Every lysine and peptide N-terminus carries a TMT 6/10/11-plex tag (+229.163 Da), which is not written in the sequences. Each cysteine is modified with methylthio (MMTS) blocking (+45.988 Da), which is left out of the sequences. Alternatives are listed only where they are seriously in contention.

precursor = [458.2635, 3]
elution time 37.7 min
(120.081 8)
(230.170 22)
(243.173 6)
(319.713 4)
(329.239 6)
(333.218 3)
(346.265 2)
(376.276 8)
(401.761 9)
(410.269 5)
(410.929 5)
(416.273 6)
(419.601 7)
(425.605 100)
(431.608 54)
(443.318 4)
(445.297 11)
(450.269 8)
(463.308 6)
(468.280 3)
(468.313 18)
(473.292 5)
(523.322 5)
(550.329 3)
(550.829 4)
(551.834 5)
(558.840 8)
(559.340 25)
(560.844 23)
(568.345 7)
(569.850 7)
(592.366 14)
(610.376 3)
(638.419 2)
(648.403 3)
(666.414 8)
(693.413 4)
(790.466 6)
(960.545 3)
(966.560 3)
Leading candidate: VRPT[+79.9663]FSK 0.95
Modified residues: phosphorylation on T4; Formula: C54[13C]8H104N13[15N]2O17P; Mass error: +0.4 ppm; Bond coverage: 5 of 6; Protein match: Myotilin (Myot, Q9JIF9); Organism: Mus musculus; Neutral mass: 1371.769 Da; Order not shown by the fragments: P3-T4
Peaks accounted for: 120.081 imm. F, 230.170 whole tag, 243.173 b2++, 329.239 b1, 333.218 b4-H3PO4++, 376.276 y1, 425.605 p-H3PO4+++, 445.297 y2-H2O, 450.269 b6-H3PO4++, 463.308 y2, 468.313 b2-NH3, 592.366 y3-H2O, 610.376 y3, 693.413 y4-H3PO4, 790.466 y5-H3PO4

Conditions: Derived from Mus musculus. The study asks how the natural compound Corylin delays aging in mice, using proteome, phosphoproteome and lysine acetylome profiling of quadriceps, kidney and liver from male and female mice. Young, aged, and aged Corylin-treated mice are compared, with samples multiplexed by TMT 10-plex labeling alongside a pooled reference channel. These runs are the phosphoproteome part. Experimental condition: strain: C57BL/6J; material: quadriceps muscle; extract: TiO2 phosphopeptide enrichment (acetyl-lysine flow-through); sex: male; mixed groups: young, aged, aged + Corylin, pooled reference. The enzyme used for digestion was trypsin. These spectra were measured on Orbitrap Fusion Lumos.